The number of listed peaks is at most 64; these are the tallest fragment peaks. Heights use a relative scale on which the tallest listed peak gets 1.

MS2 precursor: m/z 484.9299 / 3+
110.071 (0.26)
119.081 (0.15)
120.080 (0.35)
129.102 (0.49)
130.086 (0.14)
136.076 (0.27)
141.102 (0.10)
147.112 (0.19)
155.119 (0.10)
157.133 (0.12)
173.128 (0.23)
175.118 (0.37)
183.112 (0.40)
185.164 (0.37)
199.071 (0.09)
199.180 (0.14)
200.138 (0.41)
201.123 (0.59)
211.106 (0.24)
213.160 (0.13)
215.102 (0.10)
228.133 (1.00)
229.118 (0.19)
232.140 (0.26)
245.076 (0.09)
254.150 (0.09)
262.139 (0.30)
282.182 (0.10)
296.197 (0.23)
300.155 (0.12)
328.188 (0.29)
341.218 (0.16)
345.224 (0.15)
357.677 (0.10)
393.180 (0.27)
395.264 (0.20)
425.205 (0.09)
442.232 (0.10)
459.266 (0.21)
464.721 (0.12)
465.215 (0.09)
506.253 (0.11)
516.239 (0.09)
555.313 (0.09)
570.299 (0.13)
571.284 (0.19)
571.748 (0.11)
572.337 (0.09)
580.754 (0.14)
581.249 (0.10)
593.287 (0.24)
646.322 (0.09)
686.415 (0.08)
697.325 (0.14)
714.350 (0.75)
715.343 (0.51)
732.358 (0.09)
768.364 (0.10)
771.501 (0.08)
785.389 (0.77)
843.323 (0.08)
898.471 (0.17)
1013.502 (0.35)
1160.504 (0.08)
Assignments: 175.118 [y1]; 232.140 [y2]; 345.224 [y3]; 459.266 [y4]; 714.350 [y7]; 357.677 [y7++]; 785.389 [y8]; 898.471 [y9]; 1013.502 [y10]; 228.133 [b2]; 341.218 [b3]; 555.313 [b5]; 570.299 [y5-H2O]; 571.284 [y5-NH3]; 697.325 [y7-NH3]; 768.364 [y8-NH3]; 211.106 [b2-NH3]; 200.138 [a2]; 300.155 [int DLA]; 328.188 [int LVD]; 442.232 [int NLVD]
Top hit: LNLVDLAGS[-18.0106]ENIGR 0.50; LNLVDLAGSE[-18.0106]NIGR 0.40
Taxon: Homo sapiens
Measured neutral mass: 1451.768 Da

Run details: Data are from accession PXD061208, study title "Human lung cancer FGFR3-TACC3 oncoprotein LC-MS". Sample species: Homo sapiens. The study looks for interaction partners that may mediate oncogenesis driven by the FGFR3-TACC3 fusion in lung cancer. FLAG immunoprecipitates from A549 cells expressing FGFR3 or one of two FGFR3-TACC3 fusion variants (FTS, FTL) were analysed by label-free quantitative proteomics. The sample: strain: A549; material: cell lysate immunoprecipitate; genotype: FGFR3 overexpression; extract: anti-FLAG immunoprecipitation. Enzyme used for proteolysis: trypsin. Acquired on Orbitrap Exploris 480 with HCD.